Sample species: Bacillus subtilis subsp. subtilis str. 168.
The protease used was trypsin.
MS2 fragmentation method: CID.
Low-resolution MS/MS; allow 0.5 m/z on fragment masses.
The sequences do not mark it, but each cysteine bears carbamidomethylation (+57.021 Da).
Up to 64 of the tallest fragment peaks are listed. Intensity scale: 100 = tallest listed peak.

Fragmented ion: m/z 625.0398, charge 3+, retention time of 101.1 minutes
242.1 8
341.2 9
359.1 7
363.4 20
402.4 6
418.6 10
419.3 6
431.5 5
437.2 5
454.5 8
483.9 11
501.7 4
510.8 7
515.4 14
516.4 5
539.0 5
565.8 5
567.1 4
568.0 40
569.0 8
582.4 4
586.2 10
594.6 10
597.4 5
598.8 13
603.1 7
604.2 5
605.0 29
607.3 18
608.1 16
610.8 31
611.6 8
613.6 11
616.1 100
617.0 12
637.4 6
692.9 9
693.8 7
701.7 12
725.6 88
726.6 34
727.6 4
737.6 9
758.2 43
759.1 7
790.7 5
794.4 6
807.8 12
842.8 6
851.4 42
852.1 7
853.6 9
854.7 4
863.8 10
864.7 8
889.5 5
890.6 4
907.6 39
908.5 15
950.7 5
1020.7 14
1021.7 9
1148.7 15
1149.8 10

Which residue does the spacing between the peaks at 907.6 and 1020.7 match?
Subtraction gives 113.1, which matches the residue mass of leucine or isoleucine (L/I) (113.1).

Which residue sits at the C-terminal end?
It is lysine (K).

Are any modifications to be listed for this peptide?
Yes. Modification entry: carbamylation on the N-terminus.

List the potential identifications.
(carb)-ESVLQHGILQPLIVRK, 85%

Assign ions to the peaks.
[(402.4, "y3"), (515.4, "y4"), (725.6, "y6"), (363.4, "y6 2+"), (853.6, "y7"), (483.9, "y8 2+"), (637.4, "y11 2+"), (701.7, "y12 2+"), (758.2, "y13 2+"), (807.8, "y14 2+"), (851.4, "y15 2+"), (568.0, "y15 3+"), (359.1, "b3"), (737.6, "b6"), (794.4, "b7"), (907.6, "b8"), (454.5, "b8 2+"), (1020.7, "b9"), (510.8, "b9 2+"), (1148.7, "b10"), (611.6, "y5-NH3"), (242.1, "b2-H2O"), (341.2, "b3-H2O"), (582.4, "b5-H2O"), (516.4, "y4 isotope"), (726.6, "y6 isotope"), (854.7, "y7 isotope"), (908.5, "b8 isotope"), (1021.7, "b9 isotope"), (1149.8, "b10 isotope")]

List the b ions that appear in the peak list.
b3, b6, b7, b8, b9 and b10.

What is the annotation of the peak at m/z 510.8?
The signal at m/z 510.8 corresponds to b9 2+, namely the first 9 residues (ESVLQHGIL), charge 2+.

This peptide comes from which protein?
Stage 0 sporulation protein J (spo0J, P26497), residues 52 to 67.